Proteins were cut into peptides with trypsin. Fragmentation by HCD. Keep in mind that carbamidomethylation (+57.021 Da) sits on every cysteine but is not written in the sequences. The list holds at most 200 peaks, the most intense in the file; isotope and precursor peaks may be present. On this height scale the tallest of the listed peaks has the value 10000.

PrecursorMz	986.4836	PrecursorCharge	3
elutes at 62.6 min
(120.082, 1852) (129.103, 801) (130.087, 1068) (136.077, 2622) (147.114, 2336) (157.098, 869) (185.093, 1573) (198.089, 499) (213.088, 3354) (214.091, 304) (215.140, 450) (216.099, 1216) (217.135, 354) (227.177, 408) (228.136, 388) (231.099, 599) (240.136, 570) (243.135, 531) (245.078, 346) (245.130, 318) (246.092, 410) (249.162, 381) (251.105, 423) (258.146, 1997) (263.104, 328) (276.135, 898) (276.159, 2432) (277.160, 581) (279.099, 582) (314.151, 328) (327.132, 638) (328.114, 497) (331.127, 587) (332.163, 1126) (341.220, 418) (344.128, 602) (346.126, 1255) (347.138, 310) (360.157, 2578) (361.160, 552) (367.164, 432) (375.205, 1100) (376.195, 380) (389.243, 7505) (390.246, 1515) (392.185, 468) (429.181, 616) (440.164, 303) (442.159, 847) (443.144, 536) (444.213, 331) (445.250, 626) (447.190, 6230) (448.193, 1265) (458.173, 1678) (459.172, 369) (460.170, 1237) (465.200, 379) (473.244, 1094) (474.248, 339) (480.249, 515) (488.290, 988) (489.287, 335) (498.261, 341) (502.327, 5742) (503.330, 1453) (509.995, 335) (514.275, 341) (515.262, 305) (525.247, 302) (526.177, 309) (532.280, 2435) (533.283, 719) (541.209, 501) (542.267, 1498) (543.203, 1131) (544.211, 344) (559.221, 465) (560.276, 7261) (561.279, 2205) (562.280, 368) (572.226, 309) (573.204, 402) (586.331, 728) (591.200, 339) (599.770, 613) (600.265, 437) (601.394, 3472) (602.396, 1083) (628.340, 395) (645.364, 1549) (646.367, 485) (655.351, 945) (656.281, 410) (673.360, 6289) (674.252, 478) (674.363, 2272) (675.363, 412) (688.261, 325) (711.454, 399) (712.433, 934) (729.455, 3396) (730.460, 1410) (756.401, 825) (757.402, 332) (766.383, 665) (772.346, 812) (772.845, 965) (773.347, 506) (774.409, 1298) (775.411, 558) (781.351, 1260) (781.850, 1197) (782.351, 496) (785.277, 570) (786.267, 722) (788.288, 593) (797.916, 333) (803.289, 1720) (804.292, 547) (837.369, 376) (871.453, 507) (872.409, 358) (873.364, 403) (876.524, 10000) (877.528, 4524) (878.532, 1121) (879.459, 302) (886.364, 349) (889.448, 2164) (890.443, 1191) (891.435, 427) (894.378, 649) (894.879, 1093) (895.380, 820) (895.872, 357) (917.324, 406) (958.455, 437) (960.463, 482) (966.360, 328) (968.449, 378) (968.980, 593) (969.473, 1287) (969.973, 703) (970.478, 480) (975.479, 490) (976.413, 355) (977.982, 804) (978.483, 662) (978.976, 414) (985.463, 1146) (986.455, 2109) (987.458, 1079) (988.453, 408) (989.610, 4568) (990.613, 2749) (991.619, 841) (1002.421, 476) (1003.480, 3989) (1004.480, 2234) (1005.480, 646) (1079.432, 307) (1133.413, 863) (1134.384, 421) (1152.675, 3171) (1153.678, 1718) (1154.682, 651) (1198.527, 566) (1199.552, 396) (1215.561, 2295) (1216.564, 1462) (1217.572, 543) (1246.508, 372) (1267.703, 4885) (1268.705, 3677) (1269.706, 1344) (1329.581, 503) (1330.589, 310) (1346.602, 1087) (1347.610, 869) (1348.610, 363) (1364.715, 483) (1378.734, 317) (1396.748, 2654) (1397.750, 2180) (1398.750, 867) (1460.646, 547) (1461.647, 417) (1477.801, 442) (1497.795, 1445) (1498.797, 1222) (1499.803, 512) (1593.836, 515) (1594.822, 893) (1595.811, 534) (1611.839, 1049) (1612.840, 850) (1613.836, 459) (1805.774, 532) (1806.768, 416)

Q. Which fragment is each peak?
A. 147.11 (y1 +K); 276.16 (y2 +E); 389.24 (y3 +L); 502.33 (y4 +I); 601.39 (y5 +V); 729.46 (y6 +Q); 876.52 (y7 +F); 989.61 (y8 +L); 1152.68 (y9 +Y); 1267.70 (y10 +D); 1396.75 (y11 +E); 1497.80 (y12 +T); 1611.84 (y13 +N); 977.98 (y16 2+ +PDM); 185.09 (b2 +SP); 332.16 (b3 +F); 447.19 (b4 +D); 560.28 (b5 +I); 673.36 (b6 +I); 774.41 (b7 +T); 1003.48 (b9 +DN); 1215.56 (b11 +PD); 1346.60 (b12 +M); 1460.65 (b13 +N); 1805.77 (b16 +TED); 129.10 (y1-H2O); 130.09 (y1-NH3); 258.15 (y2-H2O); 712.43 (y6-NH3); 1378.73 (y11-H2O); 1593.84 (y13-H2O); 1594.82 (y13-NH3); 797.92 (y13-NH3 2+); 968.98 (y16-H2O 2+); 969.47 (y16-NH3 2+); 314.15 (b3-H2O); 429.18 (b4-H2O); 542.27 (b5-H2O); 655.35 (b6-H2O); 756.40 (b7-H2O); 1198.53 (b11-NH3); 1329.58 (b12-NH3); 157.10 (a2); 532.28 (a5); 645.36 (a6); 975.48 (a9); 198.09 (internal-NT-H2O); 213.09 (internal-PD); 215.14 (internal-IT); 216.10 (internal-NT); 217.14 (internal-PF-CO); 227.18 (internal-II); 228.14 (internal-QV); 231.10 (internal-TE); 243.14 (internal-LE); 245.08 (internal-ED); 245.13 (internal-PF); 246.09 (internal-MN); 251.11 (internal-DY-CO); 263.10 (internal-FD); 276.14 (internal-FQ); 279.10 (internal-DY); 327.13 (internal-DNP); 328.11 (internal-TED-H2O); 331.13 (internal-TDN); 341.22 (internal-QVI); 344.13 (internal-PDM); 346.13 (internal-TED); 360.16 (internal-PFD); 375.21 (internal-FQV); 392.19 (internal-DYL); 442.16 (internal-DNPD); 444.21 (internal-ITDN); 458.17 (internal-NPDM); 460.17 (internal-NTED); 473.24 (internal-PFDI); 488.29 (internal-LFQV); 559.22 (internal-PDMNT); 586.33 (internal-PFDII); 688.26 (internal-PDMNTE); 120.08 (imm(F)); 136.08 (imm(Y)); 214.09 (internal-PD iso1); 277.16 (y2 iso1); 361.16 (internal-PFD iso1); 390.25 (y3 iso1); 448.19 (b4 iso1); 459.17 (internal-NPDM iso1); 474.25 (internal-PFDI iso1); 503.33 (y4 iso1); 533.28 (a5 iso1); 561.28 (b5 iso1); 562.28 (b5 iso2); 602.40 (y5 iso1); 646.37 (a6 iso1); 674.36 (b6 iso1); 675.36 (b6 iso2); 730.46 (y6 iso1); 757.40 (b7-H2O iso1); 775.41 (b7 iso1); 877.53 (y7 iso1); 878.53 (y7 iso2); 969.97 (y16-NH3 2+ iso1); 970.48 (y16-NH3 2+ iso2); 978.48 (y16 2+ iso1); 990.61 (y8 iso1); 991.62 (y8 iso2); 1004.48 (b9 iso1); 1005.48 (b9 iso2); 1153.68 (y9 iso1); 1154.68 (y9 iso2); 1216.56 (b11 iso1); 1217.57 (b11 iso2); 1268.71 (y10 iso1); 1269.71 (y10 iso2); 1330.59 (b12-NH3 iso1); 1347.61 (b12 iso1); 1348.61 (b12 iso2); 1397.75 (y11 iso1); 1398.75 (y11 iso2); 1461.65 (b13 iso1); 1498.80 (y12 iso1); 1499.80 (y12 iso2); 1612.84 (y13 iso1); 1613.84 (y13 iso2); 1806.77 (b16 iso1)

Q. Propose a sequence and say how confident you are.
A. SPFDIITDNPDMNTEDYLFQVILEK (prob. 0.99)

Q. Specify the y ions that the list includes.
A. y1, y2, y3, y4, y5, y6, y7, y8, y9, y10, y11, y12, y13 and y16.

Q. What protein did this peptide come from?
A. Protein kinase C zeta type (PRKCZ, Q05513), residues 449 to 473.

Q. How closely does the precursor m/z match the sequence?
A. The deviation from the calculated m/z of 986.4757 is +8.0 ppm.

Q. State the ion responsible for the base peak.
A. The ion y7 gives the peak at m/z 876.524; it corresponds to the last 7 residues (FQVILEK), charge 1+.